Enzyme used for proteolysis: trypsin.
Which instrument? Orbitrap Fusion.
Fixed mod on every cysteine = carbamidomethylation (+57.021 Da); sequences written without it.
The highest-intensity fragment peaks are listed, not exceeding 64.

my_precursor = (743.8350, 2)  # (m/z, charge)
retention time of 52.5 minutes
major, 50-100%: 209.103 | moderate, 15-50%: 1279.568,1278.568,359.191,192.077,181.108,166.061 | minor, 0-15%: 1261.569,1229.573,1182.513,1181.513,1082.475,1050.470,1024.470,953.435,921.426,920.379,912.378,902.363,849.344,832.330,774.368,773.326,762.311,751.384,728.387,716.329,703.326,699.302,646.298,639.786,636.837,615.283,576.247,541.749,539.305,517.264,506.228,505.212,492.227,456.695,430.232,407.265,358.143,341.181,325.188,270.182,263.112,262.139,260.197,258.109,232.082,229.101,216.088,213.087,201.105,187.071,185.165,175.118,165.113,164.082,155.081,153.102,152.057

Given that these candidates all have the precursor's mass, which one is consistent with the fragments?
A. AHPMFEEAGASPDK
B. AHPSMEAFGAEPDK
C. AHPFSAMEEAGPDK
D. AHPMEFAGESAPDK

The answer is AHPMEFAGESAPDK, option D. The b and y ions that match come to 9 for A, 6 for B, 6 for C and 13 for D.

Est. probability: 99%
Fragment matches: 262.139 is y2; 359.191 is y3; 430.232 is y4; 517.264 is y5; 646.298 is y6; 703.326 is y7; 774.368 is y8; 921.426 is y9; 1050.470 is y10; 1181.513 is y11; 1278.568 is y12; 639.786 is y12++; 209.103 is b2; 341.181 is y3-H2O; 699.302 is y13-H2O++; 181.108 is a2; 187.071 is int. GE; 201.105 is int. PM-CO; 213.087 is int. PD; 229.101 is int. PM; 258.109 is int. AGE; 358.143 is int. PME; 505.212 is int. PMEF; 576.247 is int. PMEFA; 1182.513 is y11 isotope; 1279.568 is y12 isotope